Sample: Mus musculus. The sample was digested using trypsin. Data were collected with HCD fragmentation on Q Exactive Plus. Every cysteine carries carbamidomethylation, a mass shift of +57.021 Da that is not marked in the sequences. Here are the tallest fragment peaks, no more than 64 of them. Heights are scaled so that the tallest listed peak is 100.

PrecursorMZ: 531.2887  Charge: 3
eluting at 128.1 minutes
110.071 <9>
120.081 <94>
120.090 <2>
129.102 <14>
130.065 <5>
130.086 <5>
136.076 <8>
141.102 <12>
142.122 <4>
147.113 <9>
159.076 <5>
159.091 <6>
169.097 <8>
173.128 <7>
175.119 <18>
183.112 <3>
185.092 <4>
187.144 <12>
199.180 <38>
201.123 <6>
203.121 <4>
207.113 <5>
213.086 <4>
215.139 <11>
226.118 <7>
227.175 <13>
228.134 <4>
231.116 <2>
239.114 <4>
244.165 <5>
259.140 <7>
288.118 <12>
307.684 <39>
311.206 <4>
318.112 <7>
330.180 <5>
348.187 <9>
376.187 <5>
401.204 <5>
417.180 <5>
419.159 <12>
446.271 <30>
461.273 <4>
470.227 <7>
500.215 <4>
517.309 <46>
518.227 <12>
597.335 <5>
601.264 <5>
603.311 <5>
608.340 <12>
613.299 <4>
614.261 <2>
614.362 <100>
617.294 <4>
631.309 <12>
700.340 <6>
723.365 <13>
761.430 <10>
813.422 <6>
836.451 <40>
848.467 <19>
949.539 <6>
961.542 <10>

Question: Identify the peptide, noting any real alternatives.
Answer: ITGEMVLSFPAGITR
Confidence: confident, 99%

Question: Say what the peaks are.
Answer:
120.081 → immonium F
141.102 → internal PA-CO
159.076 → internal TG
169.097 → internal PA
173.128 → internal LS-CO
175.119 → y1
183.112 → internal LS-H2O
187.144 → a2
201.123 → internal LS
203.121 → internal MV-CO
215.139 → b2
226.118 → internal PAG
231.116 → internal MV
244.165 → a3
259.140 → y2-NH3
288.118 → internal TGE
307.684 → y6(2+)
318.112 → internal GEM
401.204 → b4
417.180 → internal GEMV
419.159 → internal TGEM
446.271 → y4
517.309 → y5
597.335 → y6-NH3
613.299 → b6-H2O
614.362 → y6
631.309 → b6
761.430 → y7
813.422 → b8-H2O
848.467 → y8
961.542 → y9
Probable second peptide in the scan: LILDFLNSK (2+), giving y1 147.113, b2 227.175, y3 348.187, y4 461.273, y5 608.340, y6 723.365, y7 836.451, y8 949.539